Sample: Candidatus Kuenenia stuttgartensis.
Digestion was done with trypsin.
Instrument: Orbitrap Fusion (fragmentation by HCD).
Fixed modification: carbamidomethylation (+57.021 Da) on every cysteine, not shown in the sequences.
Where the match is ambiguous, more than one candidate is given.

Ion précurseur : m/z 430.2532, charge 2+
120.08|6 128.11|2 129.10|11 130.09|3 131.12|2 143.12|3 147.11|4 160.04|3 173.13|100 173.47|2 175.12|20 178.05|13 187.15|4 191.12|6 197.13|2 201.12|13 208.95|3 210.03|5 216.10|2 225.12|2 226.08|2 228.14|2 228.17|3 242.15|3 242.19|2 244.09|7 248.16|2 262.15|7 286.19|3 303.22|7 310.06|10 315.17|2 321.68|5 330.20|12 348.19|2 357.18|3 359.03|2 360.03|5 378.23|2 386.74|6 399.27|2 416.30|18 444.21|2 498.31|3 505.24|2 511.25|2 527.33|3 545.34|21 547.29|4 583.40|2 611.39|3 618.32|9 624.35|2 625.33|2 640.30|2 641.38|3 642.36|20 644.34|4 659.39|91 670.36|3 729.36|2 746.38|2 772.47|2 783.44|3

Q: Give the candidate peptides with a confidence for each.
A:
1. SLNELKR | almost certain, 99%

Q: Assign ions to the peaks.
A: y1 175.12 | y2 303.22 | y3 416.30 | y4 545.34 | y5 659.39 | y5^2+ 330.20 | y6 772.47 | y6^2+ 386.74 | b2 201.12 | b3 315.17 | b4 444.21 | y2-17 286.19 | y3-17 399.27 | y4-18 527.33 | y5-18 641.38 | y5-17 642.36 | y5-17^2+ 321.68 | y6-17^2+ 378.23 | a2 173.13 | int(NE-28) 216.10 | int(NE-18) 226.08 | int(LN) 228.14 | int(LK) 242.19 | int(NE) 244.09 | int(LNE) 357.18

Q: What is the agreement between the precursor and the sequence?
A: That is an error of -0.5 ppm, since the calculated m/z is 430.2534.

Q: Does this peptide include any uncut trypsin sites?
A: The peptide has 1, after K6.

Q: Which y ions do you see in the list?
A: y1, y2, y3, y4, y5 and y6.